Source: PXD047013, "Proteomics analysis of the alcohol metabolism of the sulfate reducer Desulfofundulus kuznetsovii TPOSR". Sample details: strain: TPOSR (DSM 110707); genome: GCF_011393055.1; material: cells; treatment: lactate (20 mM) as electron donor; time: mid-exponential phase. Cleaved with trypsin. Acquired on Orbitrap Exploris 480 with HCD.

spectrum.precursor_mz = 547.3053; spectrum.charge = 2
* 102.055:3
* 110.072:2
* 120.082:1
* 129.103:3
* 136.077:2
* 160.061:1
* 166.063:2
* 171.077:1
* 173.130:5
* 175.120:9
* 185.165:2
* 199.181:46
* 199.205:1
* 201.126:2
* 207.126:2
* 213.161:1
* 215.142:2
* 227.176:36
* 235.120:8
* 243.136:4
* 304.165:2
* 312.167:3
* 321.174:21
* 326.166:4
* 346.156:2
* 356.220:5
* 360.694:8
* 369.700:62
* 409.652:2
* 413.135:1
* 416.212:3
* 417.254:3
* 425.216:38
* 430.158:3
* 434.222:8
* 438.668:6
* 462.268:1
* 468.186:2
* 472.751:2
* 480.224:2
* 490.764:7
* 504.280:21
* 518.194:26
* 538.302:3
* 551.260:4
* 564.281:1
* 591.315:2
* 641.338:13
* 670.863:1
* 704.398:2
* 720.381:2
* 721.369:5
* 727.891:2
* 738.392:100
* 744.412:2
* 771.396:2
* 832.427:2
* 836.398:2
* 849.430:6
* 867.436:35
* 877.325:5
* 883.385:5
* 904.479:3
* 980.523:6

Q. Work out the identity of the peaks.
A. 738.392 [y6] | 369.700 [y6++] | 199.181 [a2] | 425.216 [y7-H2O++] | 227.176 [b2] | 867.436 [y7] | 504.280 [y4] | 321.174 [y5++] | 641.338 [y5] | 175.120 [y1] | 360.694 [y6-H2O++] | 235.120 [internal PH] | 434.222 [y7++] | 490.764 [y8++] | 980.523 [y8] | 849.430 [y7-H2O] | 356.220 [b3] | 173.130 [internal SI-CO] | 721.369 [y6-NH3] | 243.136 [internal LE] | 102.055 [imm(E)] | 312.167 [y5-H2O++] | 538.302 [prec-H2O++] | 110.072 [imm(H)] | 304.165 [y2] | 720.381 [y6-H2O] | 215.142 [internal LE-CO] | 207.126 [internal PH-CO] | 201.126 [internal SI] | 564.281 [internal PHSIE]

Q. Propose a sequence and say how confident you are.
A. LLEPHSIER (confidence 0.99)

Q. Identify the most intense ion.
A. The ion y6 accounts for m/z 738.392: the last 6 residues (PHSIER), charge 1+.